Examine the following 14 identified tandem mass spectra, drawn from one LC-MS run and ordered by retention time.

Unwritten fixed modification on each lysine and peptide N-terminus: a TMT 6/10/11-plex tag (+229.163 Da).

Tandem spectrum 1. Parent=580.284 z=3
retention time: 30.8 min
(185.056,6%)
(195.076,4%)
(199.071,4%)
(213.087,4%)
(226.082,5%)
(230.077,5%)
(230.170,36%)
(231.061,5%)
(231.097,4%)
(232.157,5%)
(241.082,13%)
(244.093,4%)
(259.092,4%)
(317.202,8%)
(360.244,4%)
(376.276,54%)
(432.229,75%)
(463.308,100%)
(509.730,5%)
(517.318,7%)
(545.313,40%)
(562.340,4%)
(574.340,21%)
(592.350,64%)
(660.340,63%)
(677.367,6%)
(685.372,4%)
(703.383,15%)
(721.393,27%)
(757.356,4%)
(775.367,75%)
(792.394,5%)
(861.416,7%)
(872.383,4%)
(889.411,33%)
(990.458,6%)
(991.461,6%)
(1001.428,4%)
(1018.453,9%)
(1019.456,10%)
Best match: SDLDDNEEESK
Match confidence: confident
Mods: only the fixed ones
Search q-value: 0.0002
Protein: SD17909p (Cnx99A, Q86P47)
Position in protein: 642-652
Interpreted peaks: y1 (376.276) | y2 (463.308) | y2 2+ (232.157) | y3 (592.350) | y4 (721.393) | b1 (317.202) | b2 (432.229) | b3 (545.313) | b4 (660.340) | b5 (775.367) | b6 (889.411) | b7 (1018.453) | y3-H2O (574.340) | y4-H2O (703.383) | b5-H2O (757.356) | b6-NH3 (872.383) | b7-NH3 (1001.428) | a3 (517.318) | a6 (861.416) | a7 (990.458) | int(NE-H2O) (226.082) | int(DN) (230.077) | int(DD) (231.061) | int(EE-CO) (231.097) | int(EE-H2O) (241.082) | int(NE) (244.093) | int(EE) (259.092) | intact tag (230.170) | a7 iso1 (991.461) | b7 iso1 (1019.456)

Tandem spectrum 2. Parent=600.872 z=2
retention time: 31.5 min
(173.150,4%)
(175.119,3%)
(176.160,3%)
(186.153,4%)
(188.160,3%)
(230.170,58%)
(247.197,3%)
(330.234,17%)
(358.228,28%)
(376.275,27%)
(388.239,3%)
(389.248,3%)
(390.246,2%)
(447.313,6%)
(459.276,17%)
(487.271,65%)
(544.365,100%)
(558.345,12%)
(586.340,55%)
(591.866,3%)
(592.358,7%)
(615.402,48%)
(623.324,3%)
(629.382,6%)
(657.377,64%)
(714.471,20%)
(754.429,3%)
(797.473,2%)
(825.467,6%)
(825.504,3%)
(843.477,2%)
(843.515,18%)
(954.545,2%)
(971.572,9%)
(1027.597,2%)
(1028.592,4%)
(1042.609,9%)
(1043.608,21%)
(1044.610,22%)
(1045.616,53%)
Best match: QEVAPAK
Match confidence: confident
Mods: only the fixed ones
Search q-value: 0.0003
Protein: Transcription factor BTF3 (uncNacbeta, Q9VPR2)
Position in protein: 502-508
Interpreted peaks: y1 (376.275) | y2 (447.313) | y3 (544.365) | y4 (615.402) | y5 (714.471) | y6 (843.515) | b1 (358.228) | b2 (487.271) | b3 (586.340) | b4 (657.377) | b5 (754.429) | b6 (825.467) | y6-H2O (825.504) | a1 (330.234) | a2 (459.276) | a3 (558.345) | a4 (629.382) | a6 (797.473) | parent-H2O 2+ (591.866) | parent-NH3 2+ (592.358) | intact tag (230.170)

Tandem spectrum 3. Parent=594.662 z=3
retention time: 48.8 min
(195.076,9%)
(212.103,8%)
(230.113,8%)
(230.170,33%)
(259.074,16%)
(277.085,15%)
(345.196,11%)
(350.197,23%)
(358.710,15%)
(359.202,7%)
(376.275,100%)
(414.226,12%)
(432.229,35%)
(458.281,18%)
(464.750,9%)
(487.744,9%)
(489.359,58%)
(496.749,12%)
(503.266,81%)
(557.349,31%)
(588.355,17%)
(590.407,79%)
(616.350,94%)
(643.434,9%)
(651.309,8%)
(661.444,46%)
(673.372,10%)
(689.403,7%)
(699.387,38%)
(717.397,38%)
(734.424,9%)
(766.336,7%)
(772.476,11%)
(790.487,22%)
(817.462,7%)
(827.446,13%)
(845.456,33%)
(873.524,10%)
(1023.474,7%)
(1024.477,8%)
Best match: SDALTQM(ox)EATIK
Match confidence: confident
Mods: oxidation on M7
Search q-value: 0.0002
Interpreted peaks: y1 (376.275) | y2 (489.359) | y3 (590.407) | y4 (661.444) | y5 (790.487) | b2 (432.229) | b3 (503.266) | b4 (616.350) | b5 (717.397) | b6 (845.456) | y4-H2O (643.434) | y5-H2O (772.476) | y6-CH4SO (873.524) | b5-H2O (699.387) | b6-H2O (827.446) | a4 (588.355) | a5 (689.403) | a6 (817.462) | int(TQ-H2O) (212.103) | int(TQ) (230.113) | int(M(ox)E-H2O) (259.074) | int(M(ox)E) (277.085) | intact tag (230.170)

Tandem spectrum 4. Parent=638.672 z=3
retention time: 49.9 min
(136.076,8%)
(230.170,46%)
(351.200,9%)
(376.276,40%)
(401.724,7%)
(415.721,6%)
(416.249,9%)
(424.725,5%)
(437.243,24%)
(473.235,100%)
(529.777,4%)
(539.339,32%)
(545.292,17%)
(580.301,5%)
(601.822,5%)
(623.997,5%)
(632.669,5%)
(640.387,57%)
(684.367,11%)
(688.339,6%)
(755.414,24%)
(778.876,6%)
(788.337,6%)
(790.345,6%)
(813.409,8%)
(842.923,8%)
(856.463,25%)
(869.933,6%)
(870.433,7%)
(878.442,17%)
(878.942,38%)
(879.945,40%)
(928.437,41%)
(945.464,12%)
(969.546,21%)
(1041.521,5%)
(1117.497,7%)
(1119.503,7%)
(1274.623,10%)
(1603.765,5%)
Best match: WEREDITDTYK
Match confidence: confident
Mods: only the fixed ones
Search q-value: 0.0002
Interpreted peaks: y1 (376.276) | y2 (539.339) | y3 (640.387) | y4 (755.414) | y5 (856.463) | y6 (969.546) | b1 (416.249) | b2 (545.292) | b3 2+ (351.200) | b4 2+ (415.721) | b5 (945.464) | b5 2+ (473.235) | b6 2+ (529.777) | b7 2+ (580.301) | b8 (1274.623) | b9 2+ (688.339) | b3-NH3 (684.367) | b4-NH3 (813.409) | b5-NH3 (928.437) | b6-NH3 (1041.521) | parent-H2O 3+ (632.669) | imm(Y) (136.076) | intact tag (230.170)

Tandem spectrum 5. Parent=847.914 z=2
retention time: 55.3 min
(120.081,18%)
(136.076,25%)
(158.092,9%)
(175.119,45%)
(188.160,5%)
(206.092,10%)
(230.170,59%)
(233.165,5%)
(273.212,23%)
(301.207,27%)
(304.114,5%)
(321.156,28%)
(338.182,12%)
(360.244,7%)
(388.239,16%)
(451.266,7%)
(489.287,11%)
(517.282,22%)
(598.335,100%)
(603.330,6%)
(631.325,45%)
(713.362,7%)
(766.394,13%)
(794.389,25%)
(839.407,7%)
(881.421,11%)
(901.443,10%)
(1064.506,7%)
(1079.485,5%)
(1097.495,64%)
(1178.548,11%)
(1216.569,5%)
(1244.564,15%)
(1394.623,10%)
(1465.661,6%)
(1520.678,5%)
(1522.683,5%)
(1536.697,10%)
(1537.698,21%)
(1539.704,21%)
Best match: ASENYSTDFIYR
Match confidence: confident
Mods: only the fixed ones
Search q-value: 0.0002
Interpreted peaks: y1 (175.119) | y2 (338.182) | y3 (451.266) | y4 (598.335) | y5 (713.362) | y7 (901.443) | y8 (1064.506) | y9 (1178.548) | y11 (1394.623) | b1 (301.207) | b2 (388.239) | b3 (517.282) | b4 (631.325) | b5 (794.389) | b6 (881.421) | b8 (1097.495) | b9 (1244.564) | y1-NH3 (158.092) | y2-NH3 (321.156) | b8-H2O (1079.485) | a1 (273.212) | a2 (360.244) | a3 (489.287) | a4 (603.330) | a5 (766.394) | a9 (1216.569) | parent-NH3 2+ (839.407) | int(STD) (304.114) | imm(F) (120.081) | imm(Y) (136.076) | intact tag (230.170)

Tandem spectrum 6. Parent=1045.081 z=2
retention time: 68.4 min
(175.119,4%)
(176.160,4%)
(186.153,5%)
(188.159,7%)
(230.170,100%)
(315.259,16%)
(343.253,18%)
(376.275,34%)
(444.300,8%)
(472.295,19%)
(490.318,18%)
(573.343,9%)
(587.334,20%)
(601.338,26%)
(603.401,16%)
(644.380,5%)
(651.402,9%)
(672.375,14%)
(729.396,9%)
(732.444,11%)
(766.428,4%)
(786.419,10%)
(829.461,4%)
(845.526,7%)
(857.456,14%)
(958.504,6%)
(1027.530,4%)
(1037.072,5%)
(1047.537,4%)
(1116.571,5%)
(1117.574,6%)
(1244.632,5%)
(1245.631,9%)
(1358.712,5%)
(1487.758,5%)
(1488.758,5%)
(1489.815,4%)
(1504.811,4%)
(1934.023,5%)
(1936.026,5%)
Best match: LEEAGGATSAQIELNK
Match confidence: confident
Mods: only the fixed ones
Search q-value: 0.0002
Interpreted peaks: y1 (376.275) | y2 (490.318) | y3 (603.401) | y4 (732.444) | y5 (845.526) | b1 (343.253) | b2 (472.295) | b3 (601.338) | b4 (672.375) | b5 (729.396) | b6 (786.419) | b7 (857.456) | b8 (958.504) | b10 (1116.571) | b11 (1244.632) | b9-H2O (1027.530) | a1 (315.259) | a2 (444.300) | a3 (573.343) | a4 (644.380) | a7 (829.461) | intact tag (230.170) | b10 iso1 (1117.574)

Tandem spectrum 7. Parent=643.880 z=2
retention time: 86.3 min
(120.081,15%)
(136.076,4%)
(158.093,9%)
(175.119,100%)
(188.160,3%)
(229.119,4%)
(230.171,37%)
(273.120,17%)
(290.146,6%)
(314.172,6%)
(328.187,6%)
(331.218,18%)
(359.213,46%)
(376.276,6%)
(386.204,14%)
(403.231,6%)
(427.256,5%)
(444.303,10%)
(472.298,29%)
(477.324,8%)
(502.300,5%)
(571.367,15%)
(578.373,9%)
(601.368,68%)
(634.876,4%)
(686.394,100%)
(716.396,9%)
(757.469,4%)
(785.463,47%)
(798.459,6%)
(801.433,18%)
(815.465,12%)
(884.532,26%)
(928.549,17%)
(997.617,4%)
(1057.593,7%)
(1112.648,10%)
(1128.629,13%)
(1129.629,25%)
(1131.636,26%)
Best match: EIVDVVLDR
Match confidence: confident
Mods: only the fixed ones
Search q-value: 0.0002
Protein: Tubulin alpha-2 chain (alphaTub85E, P06604)
Position in protein: 113-121
Interpreted peaks: y1 (175.119) | y2 (290.146) | y3 (403.231) | y4 (502.300) | y5 (601.368) | y6 (716.396) | y7 (815.465) | y8 (928.549) | b1 (359.213) | b2 (472.298) | b3 (571.367) | b4 (686.394) | b5 (785.463) | b6 (884.532) | b7 (997.617) | b8 (1112.648) | y1-NH3 (158.093) | y2-NH3 (273.120) | y3-NH3 (386.204) | a1 (331.218) | a2 (444.303) | a5 (757.469) | parent-H2O 2+ (634.876) | int(LD) (229.119) | int(VDV) (314.172) | int(IVD) (328.187) | int(IVDV) (427.256) | intact tag (230.171)

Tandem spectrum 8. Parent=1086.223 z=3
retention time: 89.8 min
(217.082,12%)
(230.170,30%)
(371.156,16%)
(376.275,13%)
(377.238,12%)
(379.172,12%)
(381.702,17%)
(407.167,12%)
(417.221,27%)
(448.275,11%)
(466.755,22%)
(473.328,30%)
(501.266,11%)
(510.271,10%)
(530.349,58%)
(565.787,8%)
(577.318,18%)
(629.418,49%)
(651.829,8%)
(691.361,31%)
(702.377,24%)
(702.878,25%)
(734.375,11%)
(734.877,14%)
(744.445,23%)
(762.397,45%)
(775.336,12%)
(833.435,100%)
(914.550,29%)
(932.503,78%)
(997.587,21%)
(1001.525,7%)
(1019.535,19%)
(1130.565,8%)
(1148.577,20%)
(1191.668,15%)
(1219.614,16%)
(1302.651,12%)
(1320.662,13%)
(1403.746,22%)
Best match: FAENAAVSEATVEAGIPDGHM(ox)GLDVGPK
Match confidence: confident
Mods: oxidation on M21
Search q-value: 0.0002
Protein: Phosphoglycerate kinase (Pgk, Q01604)
Position in protein: 290-317
Interpreted peaks: y1 (376.275) | y2 (473.328) | y3 (530.349) | y4 (629.418) | y5 (744.445) | y7 (914.550) | y12 2+ (734.375) | b1 (377.238) | b2 (448.275) | b3 (577.318) | b4 (691.361) | b5 (762.397) | b6 (833.435) | b7 (932.503) | b8 (1019.535) | b9 (1148.577) | b10 (1219.614) | b11 (1320.662) | y8-CH4SO (997.587) | y10-CH4SO (1191.668) | y12-CH4SO (1403.746) | y12-CH4SO 2+ (702.377) | b8-H2O (1001.525) | b9-H2O (1130.565) | b11-H2O (1302.651) | int(SE) (217.082) | int(PDGH) (407.167) | intact tag (230.170) | y12-CH4SO 2+ iso1 (702.878) | y12 2+ iso1 (734.877)

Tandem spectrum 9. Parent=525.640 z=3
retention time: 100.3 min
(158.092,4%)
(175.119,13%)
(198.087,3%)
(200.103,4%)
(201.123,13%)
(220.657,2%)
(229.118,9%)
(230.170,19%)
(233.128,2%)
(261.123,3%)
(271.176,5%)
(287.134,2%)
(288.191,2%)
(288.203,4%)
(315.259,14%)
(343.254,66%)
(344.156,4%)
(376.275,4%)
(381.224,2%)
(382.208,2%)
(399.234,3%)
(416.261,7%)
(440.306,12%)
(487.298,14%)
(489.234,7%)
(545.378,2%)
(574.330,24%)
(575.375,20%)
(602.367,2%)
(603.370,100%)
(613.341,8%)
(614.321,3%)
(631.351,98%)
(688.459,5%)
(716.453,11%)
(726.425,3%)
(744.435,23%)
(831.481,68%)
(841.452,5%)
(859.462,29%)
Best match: LPYIDLGSAQIR
Match confidence: confident
Mods: only the fixed ones
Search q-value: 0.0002
Protein: HL01515p (Dmel\CG5973, Q9VM11)
Position in protein: 14-25
Interpreted peaks: y1 (175.119) | y2 (288.203) | y3 (416.261) | y4 (487.298) | y5 (574.330) | y6 (631.351) | y7 (744.435) | y8 (859.462) | b1 (343.254) | b2 (440.306) | b3 (603.370) | b4 (716.453) | b5 (831.481) | y1-NH3 (158.092) | y2-NH3 (271.176) | y3-NH3 (399.234) | y6-H2O (613.341) | y6-NH3 (614.321) | y7-H2O (726.425) | y8-H2O (841.452) | a1 (315.259) | a3 (575.375) | a4 (688.459) | int(AQ) (200.103) | int(ID-CO) (201.123) | int(ID) (229.118) | int(PY-CO) (233.128) | int(PY) (261.123) | int(SAQ) (287.134) | int(GSAQ) (344.156) | int(PYID) (489.234) | intact tag (230.170)

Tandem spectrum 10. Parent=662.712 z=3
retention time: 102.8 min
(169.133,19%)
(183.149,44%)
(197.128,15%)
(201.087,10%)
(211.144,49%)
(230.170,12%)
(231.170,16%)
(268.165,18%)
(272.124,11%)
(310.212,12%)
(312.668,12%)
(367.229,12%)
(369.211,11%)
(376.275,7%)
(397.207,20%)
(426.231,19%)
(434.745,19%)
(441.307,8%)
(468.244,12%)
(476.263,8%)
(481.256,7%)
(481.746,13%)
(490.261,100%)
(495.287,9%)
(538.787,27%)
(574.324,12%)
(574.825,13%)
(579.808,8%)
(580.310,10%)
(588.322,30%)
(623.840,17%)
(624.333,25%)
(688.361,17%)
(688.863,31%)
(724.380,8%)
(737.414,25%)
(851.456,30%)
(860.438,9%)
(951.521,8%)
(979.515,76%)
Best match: HQEINQPVAEAVPLVL
Match confidence: confident
Mods: only the fixed ones
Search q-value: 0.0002
Interpreted peaks: y2 (231.170) | y4 (441.307) | b1 (367.229) | b2 (495.287) | b3 (624.333) | b3 2+ (312.668) | b4 (737.414) | b4 2+ (369.211) | b5 (851.456) | b5 2+ (426.231) | b6 (979.515) | b6 2+ (490.261) | b7 2+ (538.787) | b8 2+ (588.322) | b9 2+ (623.840) | b10 2+ (688.361) | b6-H2O 2+ (481.256) | b6-NH3 2+ (481.746) | b8-NH3 2+ (579.808) | a6 (951.521) | int(PV-CO) (169.133) | int(PL-CO) (183.149) | int(PV) (197.128) | int(AE) (201.087) | int(PL) (211.144) | int(PVA) (268.165) | int(AEA) (272.124) | int(VPL) (310.212) | int(PVAE) (397.207) | int(PVAEA) (468.244) | intact tag (230.170) | b8-NH3 2+ iso1 (580.310)

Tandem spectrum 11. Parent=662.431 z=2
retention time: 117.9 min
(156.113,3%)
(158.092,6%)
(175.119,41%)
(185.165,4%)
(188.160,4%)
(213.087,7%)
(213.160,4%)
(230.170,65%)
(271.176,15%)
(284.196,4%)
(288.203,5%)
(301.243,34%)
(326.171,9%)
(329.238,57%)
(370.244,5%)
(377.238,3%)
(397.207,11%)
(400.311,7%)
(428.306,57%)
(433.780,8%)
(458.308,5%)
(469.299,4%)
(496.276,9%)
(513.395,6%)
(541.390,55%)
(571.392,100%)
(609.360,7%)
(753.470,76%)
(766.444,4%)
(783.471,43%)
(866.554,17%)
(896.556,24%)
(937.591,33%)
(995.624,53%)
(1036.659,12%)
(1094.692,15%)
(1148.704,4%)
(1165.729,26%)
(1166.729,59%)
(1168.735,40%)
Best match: VVLPDLAVLR
Match confidence: confident
Mods: only the fixed ones
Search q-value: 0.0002
Protein: 1-phosphatidylinositol 4,5-bisphosphate phosphodiesterase (norpA, P13217)
Position in protein: 747-756
Interpreted peaks: y1 (175.119) | y2 (288.203) | y4 (458.308) | y5 (571.392) | y7 (783.471) | y8 (896.556) | y9 (995.624) | b1 (329.238) | b2 (428.306) | b3 (541.390) | b5 (753.470) | b6 (866.554) | b7 (937.591) | b8 (1036.659) | y1-NH3 (158.092) | y2-NH3 (271.176) | y3-NH3 (370.244) | y7-NH3 (766.444) | a1 (301.243) | a2 (400.311) | a3 (513.395) | int(VL-CO) (185.165) | int(PD) (213.087) | int(VL) (213.160) | int(LAV) (284.196) | int(LPD) (326.171) | int(PDLA) (397.207) | int(PDLAV) (496.276) | int(PDLAVL) (609.360) | intact tag (230.170)

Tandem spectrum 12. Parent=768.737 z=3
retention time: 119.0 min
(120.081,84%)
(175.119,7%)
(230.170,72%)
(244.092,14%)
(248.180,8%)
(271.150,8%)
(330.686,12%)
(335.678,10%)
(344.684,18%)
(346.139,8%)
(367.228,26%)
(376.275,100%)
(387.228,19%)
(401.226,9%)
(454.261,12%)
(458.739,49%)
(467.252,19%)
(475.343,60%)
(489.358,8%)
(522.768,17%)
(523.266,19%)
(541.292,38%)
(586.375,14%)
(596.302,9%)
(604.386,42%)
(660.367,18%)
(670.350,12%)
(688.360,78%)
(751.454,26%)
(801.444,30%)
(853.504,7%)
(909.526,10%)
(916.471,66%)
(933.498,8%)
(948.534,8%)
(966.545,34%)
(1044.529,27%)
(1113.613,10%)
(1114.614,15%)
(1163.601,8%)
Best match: HSSFIDQFFGGTFEVK
Match confidence: confident
Mods: only the fixed ones
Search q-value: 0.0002
Protein: Ubiquitin carboxyl-terminal hydrolase (Usp14, Q9VKZ8)
Position in protein: 226-241
Interpreted peaks: y1 (376.275) | y2 (475.343) | y3 (604.386) | y4 (751.454) | y6 (909.526) | y7 (966.545) | y8 (1113.613) | b1 (367.228) | b2 (454.261) | b3 (541.292) | b3 2+ (271.150) | b4 (688.360) | b4 2+ (344.684) | b5 (801.444) | b5 2+ (401.226) | b6 (916.471) | b6 2+ (458.739) | b7 (1044.529) | b7 2+ (522.768) | b8 2+ (596.302) | y3-H2O (586.375) | y7-H2O (948.534) | b4-H2O (670.350) | b4-H2O 2+ (335.678) | a4 (660.367) | int(DQ) (244.092) | imm(F) (120.081) | intact tag (230.170) | b7 2+ iso1 (523.266)

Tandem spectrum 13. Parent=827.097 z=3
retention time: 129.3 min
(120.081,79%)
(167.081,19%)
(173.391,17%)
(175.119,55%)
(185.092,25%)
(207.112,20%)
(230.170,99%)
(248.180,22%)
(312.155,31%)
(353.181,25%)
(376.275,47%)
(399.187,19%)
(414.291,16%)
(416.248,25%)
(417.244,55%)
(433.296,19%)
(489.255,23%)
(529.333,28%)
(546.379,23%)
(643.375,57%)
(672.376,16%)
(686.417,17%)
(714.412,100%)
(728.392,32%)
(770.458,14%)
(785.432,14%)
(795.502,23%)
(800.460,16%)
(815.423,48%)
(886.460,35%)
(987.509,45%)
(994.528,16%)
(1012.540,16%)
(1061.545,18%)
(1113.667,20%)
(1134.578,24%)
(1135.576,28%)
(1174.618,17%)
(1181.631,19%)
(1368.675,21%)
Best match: WLNANPSVSFFTASPVDIER
Match confidence: confident
Mods: only the fixed ones
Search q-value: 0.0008
Protein: AT31531p (Liprin-beta, Q9VU88)
Position in protein: 384-403
Interpreted peaks: y1 (175.119) | y3 (417.244) | y6 (728.392) | y7 (815.423) | y8 (886.460) | y9 (987.509) | y10 (1134.578) | y12 (1368.675) | b1 (416.248) | b2 (529.333) | b3 (643.375) | b4 (714.412) | b7 (1012.540) | b7-H2O (994.528) | a4 (686.417) | int(PS-H2O) (167.081) | int(PS) (185.092) | int(PVD) (312.155) | int(SPVD) (399.187) | imm(F) (120.081) | intact tag (230.170) | y10 iso1 (1135.576)

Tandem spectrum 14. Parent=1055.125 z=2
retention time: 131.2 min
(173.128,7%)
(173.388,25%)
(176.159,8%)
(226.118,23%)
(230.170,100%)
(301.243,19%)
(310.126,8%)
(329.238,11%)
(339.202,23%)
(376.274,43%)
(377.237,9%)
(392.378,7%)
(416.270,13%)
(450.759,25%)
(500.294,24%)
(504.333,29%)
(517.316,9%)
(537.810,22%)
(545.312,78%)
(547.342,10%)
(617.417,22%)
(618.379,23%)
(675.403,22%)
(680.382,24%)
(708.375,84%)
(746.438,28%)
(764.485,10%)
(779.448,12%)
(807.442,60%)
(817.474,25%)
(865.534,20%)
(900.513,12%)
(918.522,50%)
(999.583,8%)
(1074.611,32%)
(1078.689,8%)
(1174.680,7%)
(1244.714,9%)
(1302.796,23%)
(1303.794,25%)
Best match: VSEYVPQIVTFIQK
Match confidence: confident
Mods: only the fixed ones
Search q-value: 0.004
Protein: Cysteine--tRNA ligase, cytoplasmic (CysRS, Q7KN90)
Position in protein: 233-246
Interpreted peaks: y1 (376.274) | y2 (504.333) | y3 (617.417) | y4 (764.485) | y5 (865.534) | y9 (1302.796) | b1 (329.238) | b2 (416.270) | b3 (545.312) | b4 (708.375) | b5 (807.442) | b9 (1244.714) | a1 (301.243) | a3 (517.316) | a4 (680.382) | a5 (779.448) | int(PQ) (226.118) | int(PQI) (339.202) | intact tag (230.170) | y9 iso1 (1303.794)

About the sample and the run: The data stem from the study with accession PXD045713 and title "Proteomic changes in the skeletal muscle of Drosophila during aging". Sample origin: Drosophila melanogaster. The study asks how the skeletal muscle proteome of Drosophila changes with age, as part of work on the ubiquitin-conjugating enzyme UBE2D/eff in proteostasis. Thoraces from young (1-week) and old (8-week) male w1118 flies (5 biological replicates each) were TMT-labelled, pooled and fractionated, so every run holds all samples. Recorded for this sample: run type: fraction series; strain: w1118; material: thorax (skeletal muscle), male; mixed conditions: age 1 week and 8 weeks; fraction: 10. Proteolysis was carried out with trypsin. Instrument: Orbitrap Fusion, HCD.